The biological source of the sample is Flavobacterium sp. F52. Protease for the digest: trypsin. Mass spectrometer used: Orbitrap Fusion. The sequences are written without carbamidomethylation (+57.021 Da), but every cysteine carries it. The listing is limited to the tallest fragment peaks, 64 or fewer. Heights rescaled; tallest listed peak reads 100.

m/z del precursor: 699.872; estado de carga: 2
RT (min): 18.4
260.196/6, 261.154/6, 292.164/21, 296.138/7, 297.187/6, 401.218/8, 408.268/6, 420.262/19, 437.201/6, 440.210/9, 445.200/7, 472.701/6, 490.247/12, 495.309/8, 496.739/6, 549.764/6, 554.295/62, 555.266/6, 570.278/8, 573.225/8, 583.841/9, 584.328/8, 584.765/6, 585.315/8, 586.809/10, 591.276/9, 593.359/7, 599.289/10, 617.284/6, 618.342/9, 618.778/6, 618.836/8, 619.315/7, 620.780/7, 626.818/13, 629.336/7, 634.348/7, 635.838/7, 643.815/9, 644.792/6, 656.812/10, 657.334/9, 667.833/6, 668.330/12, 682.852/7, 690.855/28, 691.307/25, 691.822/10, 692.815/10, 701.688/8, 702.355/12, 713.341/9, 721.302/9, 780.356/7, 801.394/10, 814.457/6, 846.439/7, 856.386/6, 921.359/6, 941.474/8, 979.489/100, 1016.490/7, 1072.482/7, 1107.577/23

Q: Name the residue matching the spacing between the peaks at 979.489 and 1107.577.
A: The separation is 128.088, consistent with lysine (K) at residue mass 128.095.

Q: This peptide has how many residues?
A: Residues: 11.

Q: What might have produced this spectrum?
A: YKKPCEVSFIK - almost certain

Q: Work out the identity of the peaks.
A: 260.20 [y2] | 593.36 [y5] | 297.19 [y5^2] | 979.49 [y8] | 490.25 [y8^2] | 1107.58 [y9] | 554.30 [y9^2] | 618.34 [y10^2] | 292.16 [b2] | 420.26 [b3] | 496.74 [b8^2] | 570.28 [b9^2] | 626.82 [b10^2]

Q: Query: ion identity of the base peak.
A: m/z 979.489 = y8; the last 8 residues (PCEVSFIK), charge 1+.